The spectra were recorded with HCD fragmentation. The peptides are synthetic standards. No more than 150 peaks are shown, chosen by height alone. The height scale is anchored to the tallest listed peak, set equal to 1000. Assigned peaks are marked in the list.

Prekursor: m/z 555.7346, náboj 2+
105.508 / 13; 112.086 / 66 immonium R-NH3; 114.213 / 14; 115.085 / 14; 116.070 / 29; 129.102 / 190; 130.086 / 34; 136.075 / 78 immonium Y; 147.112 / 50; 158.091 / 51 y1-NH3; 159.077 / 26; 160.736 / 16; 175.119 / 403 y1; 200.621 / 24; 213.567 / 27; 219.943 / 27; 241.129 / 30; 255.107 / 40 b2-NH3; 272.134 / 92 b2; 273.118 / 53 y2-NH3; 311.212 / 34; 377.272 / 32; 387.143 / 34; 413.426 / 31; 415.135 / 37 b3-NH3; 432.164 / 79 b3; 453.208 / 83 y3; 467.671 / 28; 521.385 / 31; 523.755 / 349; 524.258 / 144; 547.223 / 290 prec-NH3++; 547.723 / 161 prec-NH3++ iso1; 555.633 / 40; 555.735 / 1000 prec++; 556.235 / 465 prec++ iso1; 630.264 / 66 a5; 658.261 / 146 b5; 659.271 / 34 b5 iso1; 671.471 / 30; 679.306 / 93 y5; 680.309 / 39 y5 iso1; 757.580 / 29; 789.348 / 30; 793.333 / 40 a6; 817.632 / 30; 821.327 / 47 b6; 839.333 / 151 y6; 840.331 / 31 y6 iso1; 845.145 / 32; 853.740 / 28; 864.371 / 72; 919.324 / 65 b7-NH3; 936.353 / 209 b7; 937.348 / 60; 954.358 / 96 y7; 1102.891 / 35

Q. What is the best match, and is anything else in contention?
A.
1. RDC(+57.02)PEYDR [firm, 99%]

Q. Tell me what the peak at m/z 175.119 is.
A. The signal at m/z 175.119 is annotated y1: the last residue (R), charge 1+.

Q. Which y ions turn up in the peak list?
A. y1, y3, y5, y6 and y7.

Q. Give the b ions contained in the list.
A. b2, b3, b5, b6 and b7.

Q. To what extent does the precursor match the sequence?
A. Since the calculated m/z is 555.7353, the error works out to -1.2 ppm.